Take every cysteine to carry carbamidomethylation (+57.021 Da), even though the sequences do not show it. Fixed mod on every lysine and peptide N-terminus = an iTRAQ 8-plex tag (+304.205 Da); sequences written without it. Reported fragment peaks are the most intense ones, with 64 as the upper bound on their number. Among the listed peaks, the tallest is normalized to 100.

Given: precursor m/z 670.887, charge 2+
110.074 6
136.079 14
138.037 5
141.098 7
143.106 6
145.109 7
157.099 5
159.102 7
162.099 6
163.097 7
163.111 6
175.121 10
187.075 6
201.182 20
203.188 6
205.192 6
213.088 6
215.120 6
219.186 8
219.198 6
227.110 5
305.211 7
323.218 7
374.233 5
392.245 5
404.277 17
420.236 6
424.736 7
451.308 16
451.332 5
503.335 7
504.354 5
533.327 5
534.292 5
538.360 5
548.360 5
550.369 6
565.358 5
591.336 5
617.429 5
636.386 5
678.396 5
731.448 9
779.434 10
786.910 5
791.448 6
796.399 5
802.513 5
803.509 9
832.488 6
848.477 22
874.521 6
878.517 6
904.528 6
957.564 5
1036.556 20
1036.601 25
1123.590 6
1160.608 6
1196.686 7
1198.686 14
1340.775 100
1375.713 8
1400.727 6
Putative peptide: SAVTQLYVR
Chance of being right: 0.90
Modified residues: only the fixed ones | Formula: C53[13C]7H101N16[15N]O17 | Intensity explained: 9% | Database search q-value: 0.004 | Protein: MPN domain-containing protein (Ahy_B07g088843, A0A444YFN7) | Species: Arachis hypogaea | Precursor neutral mass: 1339.759 Da
Annotation:
y1 +R	175.121
y5	678.396
y6 +T	779.434
y7 +V	878.517
b1 +S	392.245
b5	791.448
b6 +L	904.528
intact tag	305.211

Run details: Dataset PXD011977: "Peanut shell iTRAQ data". The sample under study is from Arachis hypogaea. Conditions of this sample: run type: fraction series; material: shell; extract: high-pH reversed-phase peptide fraction; itraq channels: mixed treatment conditions. Cleaved with trypsin. Data were collected on TripleTOF 5600.